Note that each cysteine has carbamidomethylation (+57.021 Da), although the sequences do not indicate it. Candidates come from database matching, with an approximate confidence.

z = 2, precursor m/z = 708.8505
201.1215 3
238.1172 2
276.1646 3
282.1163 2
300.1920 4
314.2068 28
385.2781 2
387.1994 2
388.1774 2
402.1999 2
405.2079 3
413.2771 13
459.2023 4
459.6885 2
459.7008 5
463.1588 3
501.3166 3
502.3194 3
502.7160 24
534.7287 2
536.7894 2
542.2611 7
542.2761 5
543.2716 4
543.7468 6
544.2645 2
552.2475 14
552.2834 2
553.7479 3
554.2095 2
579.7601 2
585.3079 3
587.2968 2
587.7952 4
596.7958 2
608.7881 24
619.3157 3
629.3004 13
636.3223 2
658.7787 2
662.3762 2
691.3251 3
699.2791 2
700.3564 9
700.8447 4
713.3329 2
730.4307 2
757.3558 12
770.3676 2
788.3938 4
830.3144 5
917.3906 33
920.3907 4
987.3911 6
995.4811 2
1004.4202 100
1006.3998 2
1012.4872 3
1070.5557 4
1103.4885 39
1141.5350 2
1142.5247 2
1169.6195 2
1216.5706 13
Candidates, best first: {"SLLVSCQSHETR": 0.50, "SILVSCQSHETR": 0.50}
Ion assignments (best match): y8 1004.4202, y9 1103.4885, y7 917.3906, b3 314.2068, y8²⁺ 502.7160, y10²⁺ 608.7881, y9²⁺ 552.2475, y10 1216.5706, y5 629.3004, b4 413.2771, y6 757.3558, y4 542.2611, y8-NH3 987.3911, y7²⁺ 459.2023, b7 788.3938, int. LVS 300.1920, y3 405.2079, b2 201.1215, b9 1012.4872, int. SCQS 463.1588, y2 276.1646, a4 385.2781, y3-NH3 388.1774, y3-H2O 387.1994, b10 1141.5350

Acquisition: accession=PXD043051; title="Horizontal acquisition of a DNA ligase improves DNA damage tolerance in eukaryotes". In terms of species, the sample is from Adineta vaga. Recorded for this sample: material: whole animal soluble protein extract. Digest: trypsin. Acquisition was done on timsTOF Pro.